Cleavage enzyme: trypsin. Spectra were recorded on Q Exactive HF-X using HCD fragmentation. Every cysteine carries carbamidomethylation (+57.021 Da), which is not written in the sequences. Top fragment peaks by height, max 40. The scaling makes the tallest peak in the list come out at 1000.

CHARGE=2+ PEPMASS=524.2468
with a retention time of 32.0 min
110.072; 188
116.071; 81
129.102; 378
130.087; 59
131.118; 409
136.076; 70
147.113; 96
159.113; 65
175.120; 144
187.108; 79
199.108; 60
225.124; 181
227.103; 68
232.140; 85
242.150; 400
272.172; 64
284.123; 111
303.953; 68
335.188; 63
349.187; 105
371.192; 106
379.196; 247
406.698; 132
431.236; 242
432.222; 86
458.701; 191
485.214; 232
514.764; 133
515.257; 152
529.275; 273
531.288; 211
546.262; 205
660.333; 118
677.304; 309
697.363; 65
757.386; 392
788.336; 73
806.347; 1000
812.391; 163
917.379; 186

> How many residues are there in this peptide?
It contains 9 residues.

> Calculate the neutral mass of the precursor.
1046.479 Da, i.e. (m/z − 1.00728) × 2.

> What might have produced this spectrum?
LQEMDAQGR (confident, 99%)

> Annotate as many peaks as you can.
175.120 [y1], 232.140 [y2], 431.236 [y4], 546.262 [y5], 677.304 [y6], 806.347 [y7], 242.150 [b2], 371.192 [b3], 788.336 [y7-H2O], 917.379 [y8-NH3], 458.701 [y8-H2O^2], 225.124 [b2-NH3]

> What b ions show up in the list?
b2 and b3.

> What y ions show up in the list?
y1, y2, y4, y5, y6 and y7.

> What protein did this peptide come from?
Epidermal growth factor receptor kinase substrate 8-like protein 3 (Eps8l3, Q91WL0), residues 54 to 62.